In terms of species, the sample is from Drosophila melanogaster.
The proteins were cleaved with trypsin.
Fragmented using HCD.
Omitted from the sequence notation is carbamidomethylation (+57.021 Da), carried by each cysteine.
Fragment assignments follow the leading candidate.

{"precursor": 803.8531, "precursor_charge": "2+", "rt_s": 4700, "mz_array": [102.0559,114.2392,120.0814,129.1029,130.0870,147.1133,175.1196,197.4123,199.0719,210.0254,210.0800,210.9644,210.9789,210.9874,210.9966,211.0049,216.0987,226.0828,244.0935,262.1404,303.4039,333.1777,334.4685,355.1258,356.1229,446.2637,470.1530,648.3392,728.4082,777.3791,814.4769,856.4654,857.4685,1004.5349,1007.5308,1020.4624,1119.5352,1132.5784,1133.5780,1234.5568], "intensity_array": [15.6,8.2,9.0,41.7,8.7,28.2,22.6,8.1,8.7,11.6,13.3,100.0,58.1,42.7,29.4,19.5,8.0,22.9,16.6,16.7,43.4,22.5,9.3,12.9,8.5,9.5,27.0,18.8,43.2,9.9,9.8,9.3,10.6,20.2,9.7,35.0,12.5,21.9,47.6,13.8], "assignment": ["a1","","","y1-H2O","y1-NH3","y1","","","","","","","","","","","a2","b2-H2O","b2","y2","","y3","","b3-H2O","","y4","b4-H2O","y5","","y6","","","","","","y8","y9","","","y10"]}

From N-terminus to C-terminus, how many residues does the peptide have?
Length: 13 residues.

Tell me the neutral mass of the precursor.
A neutral mass of 1605.692 Da follows from (m/z − 1.00728) × 2.

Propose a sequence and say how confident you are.
ENEDVNEEW(+15.99)LADK
ID confidence: probable, 90%

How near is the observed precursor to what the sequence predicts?
The deviation from the calculated m/z of 803.8470 is +7.6 ppm.

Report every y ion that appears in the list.
y1, y2, y3, y4, y5, y6, y8, y9 and y10.

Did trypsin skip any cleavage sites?
No site was missed.